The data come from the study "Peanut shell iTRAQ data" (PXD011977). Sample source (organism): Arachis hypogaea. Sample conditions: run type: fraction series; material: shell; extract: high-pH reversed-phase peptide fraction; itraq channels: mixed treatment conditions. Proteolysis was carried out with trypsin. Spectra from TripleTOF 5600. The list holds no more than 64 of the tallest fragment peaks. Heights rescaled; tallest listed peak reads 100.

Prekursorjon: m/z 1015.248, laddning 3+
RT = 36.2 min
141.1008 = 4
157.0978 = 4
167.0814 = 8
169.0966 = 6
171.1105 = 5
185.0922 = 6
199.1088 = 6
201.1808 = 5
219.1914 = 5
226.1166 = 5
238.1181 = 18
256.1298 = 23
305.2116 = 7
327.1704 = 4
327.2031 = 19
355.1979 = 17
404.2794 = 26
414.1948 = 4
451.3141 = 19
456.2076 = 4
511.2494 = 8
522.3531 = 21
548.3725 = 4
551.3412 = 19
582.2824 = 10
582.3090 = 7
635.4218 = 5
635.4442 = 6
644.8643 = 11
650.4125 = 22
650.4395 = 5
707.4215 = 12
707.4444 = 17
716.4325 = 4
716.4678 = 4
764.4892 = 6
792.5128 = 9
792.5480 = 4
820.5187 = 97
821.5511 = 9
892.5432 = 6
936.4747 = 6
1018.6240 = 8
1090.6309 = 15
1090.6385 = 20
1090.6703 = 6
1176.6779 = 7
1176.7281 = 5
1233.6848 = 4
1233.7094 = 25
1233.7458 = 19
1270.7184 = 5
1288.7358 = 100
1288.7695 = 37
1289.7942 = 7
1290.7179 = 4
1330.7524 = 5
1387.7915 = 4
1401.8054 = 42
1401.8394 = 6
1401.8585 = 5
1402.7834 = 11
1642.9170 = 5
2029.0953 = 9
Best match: [+304.2054]-VFVGLPTTGGPAPSAVPTPTGAELAK[+304.2054] (near certain, 99%)
Modifications: an iTRAQ 8-plex tag on the N-terminus and an iTRAQ 8-plex tag on K26 | Bonds covered: 18 of 25 | Source protein: Mitochondrial phosphate carrier protein (Ahy_B06g084556, A0A444YS77) | Protein's organism: Arachis hypogaea | Measured neutral mass: 3042.722 Da | Order taken from the database: P6-T7, T8-G9, P13-A15, P17-T18, P19-T20, G21-A22
Fragment ions:
  141.10 int. PA-28
  157.10 int. VG
  167.08 int. PS-18
  169.10 int. PA
  171.11 int. GL
  185.09 int. PS
  199.11 int. PT
  226.12 int. GPA
  238.12 int. APS-18
  256.13 int. APS
  305.21 intact tag
  355.20 int. PSAV
  404.28 b1
  414.19 int. PTTGG
  451.31 y1
  456.21 int. PTGAE
  511.25 int. PTTGGP
  522.35 y2
  551.34 b2
  635.44 y3
  644.86 y10^2+
  650.41 b3
  707.44 b4
  764.49 y4
  820.52 b5
  892.54 y6
  1018.62 b7
  1090.64 y8
  1176.68 b9
  1233.71 b10
  1270.72 y10-18
  1288.74 y10
  1330.75 b11
  1387.79 y11
  1401.81 b12
  1642.92 y14